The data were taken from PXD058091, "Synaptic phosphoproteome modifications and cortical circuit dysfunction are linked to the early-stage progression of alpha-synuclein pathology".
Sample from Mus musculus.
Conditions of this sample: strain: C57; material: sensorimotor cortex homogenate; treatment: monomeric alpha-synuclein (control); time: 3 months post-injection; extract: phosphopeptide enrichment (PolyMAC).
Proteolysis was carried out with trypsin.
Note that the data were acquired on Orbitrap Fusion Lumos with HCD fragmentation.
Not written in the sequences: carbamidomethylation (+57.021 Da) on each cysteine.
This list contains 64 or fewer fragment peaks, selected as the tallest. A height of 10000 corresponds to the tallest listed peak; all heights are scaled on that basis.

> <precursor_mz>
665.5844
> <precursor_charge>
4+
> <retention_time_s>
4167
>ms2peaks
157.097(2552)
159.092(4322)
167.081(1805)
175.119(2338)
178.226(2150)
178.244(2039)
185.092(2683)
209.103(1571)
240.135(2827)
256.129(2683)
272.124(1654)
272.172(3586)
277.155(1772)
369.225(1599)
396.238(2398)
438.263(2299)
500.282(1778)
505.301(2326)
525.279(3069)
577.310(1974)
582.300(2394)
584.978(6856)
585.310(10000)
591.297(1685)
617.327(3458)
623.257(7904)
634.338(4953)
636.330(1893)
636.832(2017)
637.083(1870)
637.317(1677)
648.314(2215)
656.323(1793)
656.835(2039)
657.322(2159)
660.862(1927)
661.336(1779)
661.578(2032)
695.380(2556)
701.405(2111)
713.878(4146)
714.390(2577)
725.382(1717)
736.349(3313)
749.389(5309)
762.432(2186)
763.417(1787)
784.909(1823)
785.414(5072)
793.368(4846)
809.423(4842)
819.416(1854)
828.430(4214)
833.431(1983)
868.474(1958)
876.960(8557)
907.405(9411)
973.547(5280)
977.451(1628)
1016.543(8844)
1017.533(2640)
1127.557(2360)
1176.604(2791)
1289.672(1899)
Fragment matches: y5 505.301, y6 +E 634.338, y7 +K 762.432, y8(2+) +L 438.263, y11 +GDE 1176.604, y12 +L 1289.672, y13(2+) +H 713.878, y14(2+) +A 749.389, y15(2+) +A 784.909, y16(2+) +S 828.430, y17(2+) +P 876.960, y17(3+) 584.978, b5 623.257, b6 +L 736.349, b7 +G 793.368, b8 +N 907.405, b21(2+) 1127.557, y16-18(2+) 819.416, b4-98 396.238, b5-98 525.279, b7-98 695.380, b8-98 809.423, b13-98(2+) 636.832, precursor-17(4+) 661.336, internal-PS-28 157.097, internal-PS-18 167.081, internal-PS 185.092, internal-AH 209.103, internal-PSA 256.129, internal-PSAAHL 577.310, y17(3+) iso1 585.310
Top candidate: RGS(ph)LELGNPSAAHLGDELKEVSTAK
Estimated probability: 0.99
Modifications: phosphorylation on S3 | Calculated monoisotopic mass: 2658.3014 Da | Precursor error: +2.7 ppm | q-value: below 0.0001 | Protein match: Supervillin (Svil, Q8K4L3) | Position in protein: 958-982 | Measured neutral mass: 2658.308 Da | Residues whose order the peaks leave open: R1-E5, G15-E17, S22-K25